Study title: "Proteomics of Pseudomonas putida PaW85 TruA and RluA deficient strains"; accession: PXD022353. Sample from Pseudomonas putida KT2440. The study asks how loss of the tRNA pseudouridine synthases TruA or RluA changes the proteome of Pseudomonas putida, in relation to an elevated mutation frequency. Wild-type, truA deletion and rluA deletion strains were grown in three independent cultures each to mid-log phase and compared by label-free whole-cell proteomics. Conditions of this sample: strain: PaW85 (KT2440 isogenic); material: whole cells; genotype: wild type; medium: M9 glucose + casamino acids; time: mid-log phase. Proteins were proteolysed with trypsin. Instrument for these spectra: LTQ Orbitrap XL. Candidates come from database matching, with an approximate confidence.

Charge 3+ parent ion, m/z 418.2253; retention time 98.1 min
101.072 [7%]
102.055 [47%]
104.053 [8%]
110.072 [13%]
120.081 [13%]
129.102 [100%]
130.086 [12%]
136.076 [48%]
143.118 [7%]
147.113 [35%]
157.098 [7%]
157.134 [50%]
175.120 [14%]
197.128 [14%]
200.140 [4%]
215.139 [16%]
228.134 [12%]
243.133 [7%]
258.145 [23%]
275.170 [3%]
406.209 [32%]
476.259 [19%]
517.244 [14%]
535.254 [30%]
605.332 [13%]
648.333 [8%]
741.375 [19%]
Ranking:
1. AKLYELEMQK - 99%
Formula: C56H93N13O17S; Explained intensity: 67%; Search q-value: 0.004; Measured neutral mass: 1251.654 Da; Order taken from the database: A1-K2, L3-E5
Annotation: 147.113: y_1, 275.170: y_2, 406.209: y_3, 535.254: y_4, 648.333: y_5, 200.140: b_2, 605.332: b_5, 129.102: y_1-H2O, 130.086: y_1-NH3, 258.145: y_2-NH3, 517.244: y_4-H2O, 101.072: imm Q, 102.055: imm E, 104.053: imm M, 136.076: imm Y